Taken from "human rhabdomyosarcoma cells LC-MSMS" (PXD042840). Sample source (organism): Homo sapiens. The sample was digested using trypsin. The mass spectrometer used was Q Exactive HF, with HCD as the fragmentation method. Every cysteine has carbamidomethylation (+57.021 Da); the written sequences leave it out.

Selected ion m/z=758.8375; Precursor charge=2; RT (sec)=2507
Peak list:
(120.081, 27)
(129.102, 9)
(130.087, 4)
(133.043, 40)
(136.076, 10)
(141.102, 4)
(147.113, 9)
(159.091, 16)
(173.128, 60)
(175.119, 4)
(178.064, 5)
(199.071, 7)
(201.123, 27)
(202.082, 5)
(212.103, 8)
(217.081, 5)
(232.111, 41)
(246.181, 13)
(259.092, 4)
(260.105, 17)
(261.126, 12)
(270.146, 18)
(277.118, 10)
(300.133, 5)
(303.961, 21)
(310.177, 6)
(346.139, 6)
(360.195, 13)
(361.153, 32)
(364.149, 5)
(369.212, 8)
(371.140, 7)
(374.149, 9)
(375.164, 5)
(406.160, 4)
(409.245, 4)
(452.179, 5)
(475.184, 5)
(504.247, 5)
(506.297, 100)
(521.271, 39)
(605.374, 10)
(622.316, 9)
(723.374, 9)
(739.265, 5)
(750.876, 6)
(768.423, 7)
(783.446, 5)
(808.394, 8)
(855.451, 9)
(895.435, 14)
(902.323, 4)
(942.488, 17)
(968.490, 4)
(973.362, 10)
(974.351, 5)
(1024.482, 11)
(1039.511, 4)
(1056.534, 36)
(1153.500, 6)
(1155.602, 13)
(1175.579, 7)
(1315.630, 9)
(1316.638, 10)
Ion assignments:
147.113	y1 +K
310.177	y2 +Y
521.271	y4 +PN
622.316	y5 +T
808.394	y6 +W
895.435	y7 +S
1024.482	y8 +E
1153.500	y9 +E
217.081	b2 +ES
364.149	b3 +F
129.102	y1-H2O
130.087	y1-NH3
504.247	y4-NH3
199.071	b2-H2O
346.139	b3-H2O
475.184	b4-H2O
375.164	internal-SWT
406.160	internal-FEE
120.081	imm F
136.076	imm Y
159.091	imm W
Rank 1: ESFEESWTPNYK (99%)
Molecular formula: C69H93N15O24; Theoretical neutral mass: 1515.6518 Da; Precursor mass error: +5.7 ppm; From protein: Collagen triple helix repeat-containing protein 1 (CTHRC1, Q96CG8); Protein positions: 96-107; Species: Homo sapiens; Precursor neutral mass: 1515.660 Da